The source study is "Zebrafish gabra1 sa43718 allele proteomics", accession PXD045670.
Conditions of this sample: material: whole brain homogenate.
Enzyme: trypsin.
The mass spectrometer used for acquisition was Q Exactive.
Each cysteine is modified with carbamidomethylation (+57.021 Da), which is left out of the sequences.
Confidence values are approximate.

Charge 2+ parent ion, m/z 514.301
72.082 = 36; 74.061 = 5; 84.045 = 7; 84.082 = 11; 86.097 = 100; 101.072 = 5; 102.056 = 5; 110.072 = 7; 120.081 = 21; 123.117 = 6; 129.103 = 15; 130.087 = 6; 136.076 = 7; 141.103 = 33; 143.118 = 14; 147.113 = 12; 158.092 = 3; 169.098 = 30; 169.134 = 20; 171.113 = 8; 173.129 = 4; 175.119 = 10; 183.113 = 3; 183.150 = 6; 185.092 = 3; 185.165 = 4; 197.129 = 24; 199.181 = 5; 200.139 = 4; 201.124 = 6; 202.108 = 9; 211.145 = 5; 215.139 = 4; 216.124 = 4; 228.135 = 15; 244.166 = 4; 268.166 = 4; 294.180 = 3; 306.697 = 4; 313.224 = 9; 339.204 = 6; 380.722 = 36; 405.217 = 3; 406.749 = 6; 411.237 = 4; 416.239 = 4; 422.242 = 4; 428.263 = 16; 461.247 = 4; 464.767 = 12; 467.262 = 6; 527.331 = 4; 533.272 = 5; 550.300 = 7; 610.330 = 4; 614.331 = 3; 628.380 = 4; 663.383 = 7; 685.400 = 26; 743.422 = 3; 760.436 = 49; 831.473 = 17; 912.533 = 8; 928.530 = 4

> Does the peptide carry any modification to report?
No, none.

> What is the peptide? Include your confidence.
VPAPLQQFK
Confidence: almost certain

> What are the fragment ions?
72.082: imm. V
84.045: imm. Q-NH3
84.082: imm. K-NH3
86.097: imm. L/I
101.072: imm. Q
120.081: imm. F
129.103: y1-H2O
130.087: y1-NH3
141.103: PA-CO internal
147.113: y1
169.098: PA internal
169.134: a2
183.150: PL-CO internal
197.129: b2
211.145: PL internal
268.166: b3
294.180: y2
339.204: PLQ internal
380.722: y6(2+)
405.217: y3-NH3
416.239: y7(2+)
422.242: y3
464.767: y8(2+)
467.262: PLQQ internal
533.272: y4-NH3
550.300: y4
614.331: PLQQF internal
663.383: y5
760.436: y6
831.473: y7
928.530: y8

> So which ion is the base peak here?
At m/z 86.097: imm. L/I, corresponding to the immonium ion of leucine or isoleucine.